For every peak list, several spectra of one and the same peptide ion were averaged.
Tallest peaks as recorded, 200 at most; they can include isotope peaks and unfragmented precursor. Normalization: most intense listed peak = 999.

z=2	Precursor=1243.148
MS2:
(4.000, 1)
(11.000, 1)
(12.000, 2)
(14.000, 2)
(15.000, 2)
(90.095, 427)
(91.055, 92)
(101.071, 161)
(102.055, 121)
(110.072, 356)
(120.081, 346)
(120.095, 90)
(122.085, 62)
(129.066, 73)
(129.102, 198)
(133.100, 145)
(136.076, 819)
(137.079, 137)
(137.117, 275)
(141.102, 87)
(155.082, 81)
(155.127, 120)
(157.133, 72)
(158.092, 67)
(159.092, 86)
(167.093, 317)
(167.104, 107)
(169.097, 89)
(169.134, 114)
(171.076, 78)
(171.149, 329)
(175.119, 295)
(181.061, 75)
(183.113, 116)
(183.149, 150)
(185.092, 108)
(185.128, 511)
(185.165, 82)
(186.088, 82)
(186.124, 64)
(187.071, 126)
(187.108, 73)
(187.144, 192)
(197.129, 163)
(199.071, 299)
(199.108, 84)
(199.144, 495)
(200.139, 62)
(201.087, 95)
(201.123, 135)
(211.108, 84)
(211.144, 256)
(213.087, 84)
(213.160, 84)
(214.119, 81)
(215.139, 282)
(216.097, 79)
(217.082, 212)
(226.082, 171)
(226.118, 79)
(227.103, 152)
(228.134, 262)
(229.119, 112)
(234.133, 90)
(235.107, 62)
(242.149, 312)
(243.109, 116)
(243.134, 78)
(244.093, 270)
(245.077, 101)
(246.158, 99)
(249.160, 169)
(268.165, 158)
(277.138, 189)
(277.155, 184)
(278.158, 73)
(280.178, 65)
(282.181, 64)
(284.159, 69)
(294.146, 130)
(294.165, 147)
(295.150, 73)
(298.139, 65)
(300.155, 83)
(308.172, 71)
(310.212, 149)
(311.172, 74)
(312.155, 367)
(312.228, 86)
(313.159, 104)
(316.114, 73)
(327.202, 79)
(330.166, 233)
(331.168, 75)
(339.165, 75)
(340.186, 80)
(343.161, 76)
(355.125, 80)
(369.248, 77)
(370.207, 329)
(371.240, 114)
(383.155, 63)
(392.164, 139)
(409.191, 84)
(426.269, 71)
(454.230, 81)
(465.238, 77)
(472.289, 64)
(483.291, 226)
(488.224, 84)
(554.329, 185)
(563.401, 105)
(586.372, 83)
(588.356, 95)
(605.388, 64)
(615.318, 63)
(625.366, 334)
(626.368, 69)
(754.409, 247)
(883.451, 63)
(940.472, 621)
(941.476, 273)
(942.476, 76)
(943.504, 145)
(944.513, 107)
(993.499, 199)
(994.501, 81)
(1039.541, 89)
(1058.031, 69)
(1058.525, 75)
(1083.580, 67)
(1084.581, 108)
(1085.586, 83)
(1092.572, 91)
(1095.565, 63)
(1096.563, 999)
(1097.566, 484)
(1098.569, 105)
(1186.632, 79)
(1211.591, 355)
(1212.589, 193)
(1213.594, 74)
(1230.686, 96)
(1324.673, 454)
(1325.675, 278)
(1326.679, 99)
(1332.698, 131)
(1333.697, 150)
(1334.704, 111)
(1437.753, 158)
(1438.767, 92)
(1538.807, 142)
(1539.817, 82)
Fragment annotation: imm Q = 101.071, imm E = 102.055, a(2) = 171.149, b(2) = 199.144, b(3) = 312.228, b(4) = 426.269
Top hit: VVINK(+43.01)DTTTIIDGVGEEAAIQGR(+43.01) - weak; or IVHQAQIYGDAVVRYAFIEHR - very weak
More than one peptide fits the precursor and some of the fragments.

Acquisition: The sample under study is from Escherichia coli. Acquired with HCD fragmentation.